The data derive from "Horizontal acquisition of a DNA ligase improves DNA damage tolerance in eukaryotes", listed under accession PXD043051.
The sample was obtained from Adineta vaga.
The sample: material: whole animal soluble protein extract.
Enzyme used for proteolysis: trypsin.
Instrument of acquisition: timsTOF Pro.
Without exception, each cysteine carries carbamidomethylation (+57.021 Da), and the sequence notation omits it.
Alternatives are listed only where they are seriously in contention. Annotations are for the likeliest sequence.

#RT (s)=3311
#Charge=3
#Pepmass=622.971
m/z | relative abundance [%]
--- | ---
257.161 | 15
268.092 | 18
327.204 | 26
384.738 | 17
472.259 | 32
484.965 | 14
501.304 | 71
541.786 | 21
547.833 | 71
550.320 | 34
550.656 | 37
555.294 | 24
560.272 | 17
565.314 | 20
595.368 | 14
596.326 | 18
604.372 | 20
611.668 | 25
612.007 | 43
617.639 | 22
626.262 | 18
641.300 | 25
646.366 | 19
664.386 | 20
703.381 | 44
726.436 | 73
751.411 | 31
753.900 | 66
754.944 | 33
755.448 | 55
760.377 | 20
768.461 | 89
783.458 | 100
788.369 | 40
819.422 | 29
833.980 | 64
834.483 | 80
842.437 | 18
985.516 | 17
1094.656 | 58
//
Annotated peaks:
ion	m/z
y2-H2O	257.161
y10^2+	596.326
y12^2+	703.381
y13^2+	753.900
y14^2+	819.422
y7	842.437
Top hit: DNMTDVIVHHLTTDQK, fairly high, 90%
PTMs: none; Chemical formula: C78H127N23O28S; Calculated monoisotopic mass: 1865.8942 Da; Matched intensity: 13%; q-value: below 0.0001; Neutral mass: 1865.891 Da